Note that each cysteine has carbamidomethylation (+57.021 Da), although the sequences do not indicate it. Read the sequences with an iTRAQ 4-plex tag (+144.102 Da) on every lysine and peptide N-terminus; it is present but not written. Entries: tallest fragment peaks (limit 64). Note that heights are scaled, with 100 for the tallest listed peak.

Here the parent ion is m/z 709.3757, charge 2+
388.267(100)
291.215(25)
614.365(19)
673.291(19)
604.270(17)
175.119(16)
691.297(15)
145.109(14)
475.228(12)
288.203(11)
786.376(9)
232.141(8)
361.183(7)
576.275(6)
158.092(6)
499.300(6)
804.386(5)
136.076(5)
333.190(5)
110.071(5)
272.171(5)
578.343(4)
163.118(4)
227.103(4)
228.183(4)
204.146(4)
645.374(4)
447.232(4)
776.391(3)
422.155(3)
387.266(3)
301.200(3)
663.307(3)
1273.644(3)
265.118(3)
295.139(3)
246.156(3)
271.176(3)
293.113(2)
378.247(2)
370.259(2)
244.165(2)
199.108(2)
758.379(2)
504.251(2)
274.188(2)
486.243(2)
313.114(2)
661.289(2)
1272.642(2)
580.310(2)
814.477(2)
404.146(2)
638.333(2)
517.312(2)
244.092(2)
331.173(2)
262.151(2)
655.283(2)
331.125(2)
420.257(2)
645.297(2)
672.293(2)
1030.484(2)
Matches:
#1 SENESLPEPK	99%
Chemical formula: C55[13C]6H100N14[15N]2O22
Calculated mass: 1416.7340 Da
Error: +2.0 ppm
Cleavages seen: 9 of 9
From protein: MICOS complex subunit Mic27 (Apool, Q78IK4)
Species: Mus musculus
Observed mass: 1416.737 Da
Interpreted peaks: 388.267 [y2], 291.215 [y1], 614.365 [y4], 673.291 [b5-18], 604.270 [b4], 691.297 [b5], 145.109 [intact tag], 475.228 [b3], 786.376 [b6-18], 232.141 [b1], 361.183 [b2], 576.275 [a4], 499.300 [y3-18], 804.386 [b6], 333.190 [a2], 227.103 [PE internal], 204.146 [a1], 447.232 [a3], 776.391 [a6], 663.307 [a5], 370.259 [y2-18], 199.108 [PE-28 internal], 274.188 [y1-17], 313.114 [NES-18 internal], 814.477 [y6], 517.312 [y3], 244.092 [EN internal], 331.125 [NES internal], 1030.484 [b8]

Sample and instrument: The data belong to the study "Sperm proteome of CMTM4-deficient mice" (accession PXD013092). Sample source (organism): Mus musculus. Conditions of this sample: material: sperm; itraq mix: Cmtm4 knockout and wild type. Digestion protease: trypsin. Instrument used: Q Exactive.